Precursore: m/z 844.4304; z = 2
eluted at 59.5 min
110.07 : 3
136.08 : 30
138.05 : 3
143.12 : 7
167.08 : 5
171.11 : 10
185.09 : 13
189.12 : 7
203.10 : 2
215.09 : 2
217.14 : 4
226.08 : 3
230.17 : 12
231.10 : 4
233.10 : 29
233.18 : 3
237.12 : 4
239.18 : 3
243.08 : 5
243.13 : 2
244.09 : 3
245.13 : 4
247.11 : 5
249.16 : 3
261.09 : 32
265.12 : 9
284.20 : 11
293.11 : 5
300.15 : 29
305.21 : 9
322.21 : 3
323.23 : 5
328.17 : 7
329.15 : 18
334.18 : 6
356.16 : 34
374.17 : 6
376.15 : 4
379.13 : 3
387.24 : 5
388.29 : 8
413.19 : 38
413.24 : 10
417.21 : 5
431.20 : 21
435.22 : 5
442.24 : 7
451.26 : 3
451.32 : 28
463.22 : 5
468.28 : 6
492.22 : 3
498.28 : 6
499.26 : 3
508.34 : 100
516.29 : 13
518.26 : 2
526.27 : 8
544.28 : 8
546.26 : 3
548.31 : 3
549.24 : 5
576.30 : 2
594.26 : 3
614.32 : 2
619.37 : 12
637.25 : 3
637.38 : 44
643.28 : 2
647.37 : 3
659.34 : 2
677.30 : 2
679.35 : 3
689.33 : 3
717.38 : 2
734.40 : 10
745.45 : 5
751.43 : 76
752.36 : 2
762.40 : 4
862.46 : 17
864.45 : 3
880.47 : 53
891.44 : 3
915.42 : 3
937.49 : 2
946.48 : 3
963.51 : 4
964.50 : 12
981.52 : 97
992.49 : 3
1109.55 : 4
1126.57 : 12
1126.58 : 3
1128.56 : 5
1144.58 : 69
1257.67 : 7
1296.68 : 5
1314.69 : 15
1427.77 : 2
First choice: EMLGLYTENEGK[+304.2071], high
Elemental formula: C67[13C]7H119N15[15N]2O25S | Theoretical neutral mass: 1686.8459 Da | Precursor error: +0.2 ppm | Bond coverage: 10 of 11 | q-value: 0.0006 | Observed mass: 1686.846 Da | Order not fixed by the main ion series: E1-M2
Assignments:
- Imm-Y, 136.08
- internal LG-CO, 143.12
- internal LG, 171.11
- internal TE-CO, 203.10
- internal ML-CO, 217.14
- internal EN-H2O, 226.08
- internal TE, 231.10
- a2, 233.10
- internal YT-CO, 237.12
- b2-H2O, 243.08
- internal EN, 244.09
- internal ML, 245.13
- internal YT-H2O, 247.11
- b2, 261.09
- internal YT, 265.12
- internal LGL, 284.20
- cleaved tag, 305.21
- internal GLY, 334.18
- b3-H2O, 356.16
- b3, 374.17
- b4-H2O, 413.19
- b4, 431.20
- internal GLYT, 435.22
- y1, 451.32
- y2, 508.34
- a5, 516.29
- b5-H2O, 526.27
- b5, 544.28
- y3-H2O, 619.37
- y3, 637.38
- b6-H2O, 689.33
- y4-NH3, 734.40
- y4, 751.43
- y5-H2O, 862.46
- y5, 880.47
- y6-H2O, 963.51
- y6-NH3, 964.50
- y6, 981.52
- y7-H2O, 1126.57
- y7, 1144.58
- y8, 1257.67
- y9-H2O, 1296.68
- y9, 1314.69
- y10, 1427.77

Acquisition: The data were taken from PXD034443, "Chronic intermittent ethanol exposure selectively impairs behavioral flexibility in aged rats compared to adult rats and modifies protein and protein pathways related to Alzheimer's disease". Species sampled: Rattus norvegicus. Proteins were digested with trypsin. Acquisition was done on Q Exactive HF.